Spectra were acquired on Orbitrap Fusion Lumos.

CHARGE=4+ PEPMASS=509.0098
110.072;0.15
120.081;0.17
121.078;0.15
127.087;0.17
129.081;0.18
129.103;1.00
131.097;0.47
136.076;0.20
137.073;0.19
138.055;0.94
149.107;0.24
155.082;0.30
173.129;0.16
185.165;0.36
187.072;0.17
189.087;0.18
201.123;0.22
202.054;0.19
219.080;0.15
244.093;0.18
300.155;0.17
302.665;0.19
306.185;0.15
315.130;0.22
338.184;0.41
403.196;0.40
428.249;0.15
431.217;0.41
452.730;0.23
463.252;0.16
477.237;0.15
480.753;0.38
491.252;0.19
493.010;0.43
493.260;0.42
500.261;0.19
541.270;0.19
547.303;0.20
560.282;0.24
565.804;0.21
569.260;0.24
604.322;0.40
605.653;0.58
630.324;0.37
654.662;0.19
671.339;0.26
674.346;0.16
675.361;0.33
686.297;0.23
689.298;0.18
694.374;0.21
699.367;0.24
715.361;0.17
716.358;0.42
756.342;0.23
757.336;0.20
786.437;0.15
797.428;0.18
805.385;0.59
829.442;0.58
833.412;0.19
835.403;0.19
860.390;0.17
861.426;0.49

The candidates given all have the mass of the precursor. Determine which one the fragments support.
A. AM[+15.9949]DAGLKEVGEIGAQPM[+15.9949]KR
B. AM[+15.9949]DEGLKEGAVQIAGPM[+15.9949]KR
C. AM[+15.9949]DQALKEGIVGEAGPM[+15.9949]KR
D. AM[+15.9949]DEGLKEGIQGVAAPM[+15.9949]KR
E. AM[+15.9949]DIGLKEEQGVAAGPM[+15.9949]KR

C, namely AM[+15.9949]DQALKEGIVGEAGPM[+15.9949]KR. Number of matched b and y ions: 8 for A, 10 for B, 17 for C, 4 for D and 9 for E.

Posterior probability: 0.99
Identified fragments: b2-CH4SO at 155.082, b2 at 219.080, int EGI at 300.155, y5 2+ at 302.665, y6-CH4SO 2+ at 306.185, int DQA at 315.130, y6 2+ at 338.184, int LKEG at 428.249, y8 2+ at 431.217, y13 3+ at 463.252, y9 2+ at 480.753, y18 4+ at 491.252, prec-CH4SO 4+ at 493.010, prec-CH4SO 4+ M+1 at 493.260, y4 at 547.303, y11 2+ at 565.804, y5 at 604.322, y17 3+ at 605.653, y12 2+ at 630.324, y18 3+ at 654.662, y6 at 675.361, y13 2+ at 694.374, b14 2+ at 715.361, y15 2+ at 786.437, y8-CH4SO at 797.428, y8 at 861.426